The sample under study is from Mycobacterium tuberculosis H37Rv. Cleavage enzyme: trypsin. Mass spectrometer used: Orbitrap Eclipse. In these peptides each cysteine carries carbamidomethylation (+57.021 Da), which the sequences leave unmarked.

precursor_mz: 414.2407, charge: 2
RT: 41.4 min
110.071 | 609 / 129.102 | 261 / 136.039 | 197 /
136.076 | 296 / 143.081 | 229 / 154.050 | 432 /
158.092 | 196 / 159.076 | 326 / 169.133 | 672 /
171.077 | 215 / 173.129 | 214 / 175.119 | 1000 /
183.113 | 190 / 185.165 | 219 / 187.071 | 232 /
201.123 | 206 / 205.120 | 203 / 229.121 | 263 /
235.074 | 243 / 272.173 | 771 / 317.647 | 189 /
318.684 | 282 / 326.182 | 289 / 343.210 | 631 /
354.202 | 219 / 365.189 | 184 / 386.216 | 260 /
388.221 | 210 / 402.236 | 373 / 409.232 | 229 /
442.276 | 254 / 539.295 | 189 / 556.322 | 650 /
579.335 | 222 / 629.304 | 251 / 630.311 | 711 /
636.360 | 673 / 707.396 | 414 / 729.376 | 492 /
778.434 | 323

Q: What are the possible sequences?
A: ASLNVPAR
Reliability: 99%

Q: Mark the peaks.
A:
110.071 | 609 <none> / 129.102 | 261 <none> / 136.039 | 197 <none> /
136.076 | 296 <none> / 143.081 | 229 <none> / 154.050 | 432 <none> /
158.092 | 196 <y(1)-NH3> / 159.076 | 326 <b(2)> / 169.133 | 672 <none> /
171.077 | 215 <none> / 173.129 | 214 <none> / 175.119 | 1000 <y(1)> /
183.113 | 190 <none> / 185.165 | 219 <none> / 187.071 | 232 <none> /
201.123 | 206 <none> / 205.120 | 203 <none> / 229.121 | 263 <none> /
235.074 | 243 <none> / 272.173 | 771 <none> / 317.647 | 189 <none> /
318.684 | 282 <none> / 326.182 | 289 <y(3)-NH3> / 343.210 | 631 <y(3)> /
354.202 | 219 <none> / 365.189 | 184 <none> / 386.216 | 260 <none> /
388.221 | 210 <none> / 402.236 | 373 <none> / 409.232 | 229 <none> /
442.276 | 254 <y(4)> / 539.295 | 189 <y(5)-NH3> / 556.322 | 650 <y(5)> /
579.335 | 222 <none> / 629.304 | 251 <none> / 630.311 | 711 <none> /
636.360 | 673 <none> / 707.396 | 414 <none> / 729.376 | 492 <none> /
778.434 | 323 <none>
Looks chimeric with: SM(ox)IDAAGGLHPR/3 at m/z 414.21, with b(2) 235.074, y(2) 272.173, y(3) 409.232, y(5) 579.335, y(6) 636.360, y(7) 707.396, y(8) 778.434